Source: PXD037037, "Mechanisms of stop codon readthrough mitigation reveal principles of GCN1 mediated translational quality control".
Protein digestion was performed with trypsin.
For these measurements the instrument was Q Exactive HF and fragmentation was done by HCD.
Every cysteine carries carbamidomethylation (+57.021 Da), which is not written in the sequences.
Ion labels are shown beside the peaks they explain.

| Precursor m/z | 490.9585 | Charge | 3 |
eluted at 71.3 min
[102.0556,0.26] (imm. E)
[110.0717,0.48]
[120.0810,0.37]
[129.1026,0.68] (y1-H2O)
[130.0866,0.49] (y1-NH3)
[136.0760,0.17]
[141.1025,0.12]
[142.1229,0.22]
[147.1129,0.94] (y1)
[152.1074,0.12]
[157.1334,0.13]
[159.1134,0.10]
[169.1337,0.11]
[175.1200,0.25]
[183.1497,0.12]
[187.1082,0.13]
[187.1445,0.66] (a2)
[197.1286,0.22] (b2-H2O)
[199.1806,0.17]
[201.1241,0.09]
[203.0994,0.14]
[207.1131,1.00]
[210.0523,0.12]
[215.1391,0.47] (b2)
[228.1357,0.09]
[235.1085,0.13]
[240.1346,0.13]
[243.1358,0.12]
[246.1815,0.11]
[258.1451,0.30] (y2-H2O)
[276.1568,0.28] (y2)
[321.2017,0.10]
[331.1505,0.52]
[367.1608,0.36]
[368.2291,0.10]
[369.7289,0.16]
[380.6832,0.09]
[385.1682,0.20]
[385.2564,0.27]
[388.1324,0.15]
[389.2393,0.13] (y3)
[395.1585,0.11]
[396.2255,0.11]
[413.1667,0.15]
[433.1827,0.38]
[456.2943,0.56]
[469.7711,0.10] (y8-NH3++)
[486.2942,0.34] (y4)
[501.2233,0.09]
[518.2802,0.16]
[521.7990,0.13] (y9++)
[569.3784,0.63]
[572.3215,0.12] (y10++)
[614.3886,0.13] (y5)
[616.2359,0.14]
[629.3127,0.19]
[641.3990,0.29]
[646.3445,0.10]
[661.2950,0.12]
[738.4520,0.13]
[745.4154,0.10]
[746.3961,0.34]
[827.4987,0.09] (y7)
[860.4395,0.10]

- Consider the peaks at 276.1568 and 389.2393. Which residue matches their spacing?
  Subtraction gives 113.0825, which matches the residue mass of leucine or isoleucine (L/I) (113.0841).

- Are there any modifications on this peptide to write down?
  Nope.

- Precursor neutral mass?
  1469.854 Da, the result of (m/z minus 1.00728) times 3.

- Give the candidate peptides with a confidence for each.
  LTLTSQNVKPLEK
Match probability: 99%

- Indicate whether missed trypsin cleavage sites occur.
  No site was missed.

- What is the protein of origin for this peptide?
  Small ribosomal subunit protein uS10 (rps-20, Q8WQA8, Caenorhabditis elegans), residues 21 to 33.

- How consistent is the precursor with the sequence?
  +5.7 ppm, based on a calculated m/z of 490.9557.

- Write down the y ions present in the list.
  y1, y2, y3, y4, y5, y7, y9 and y10.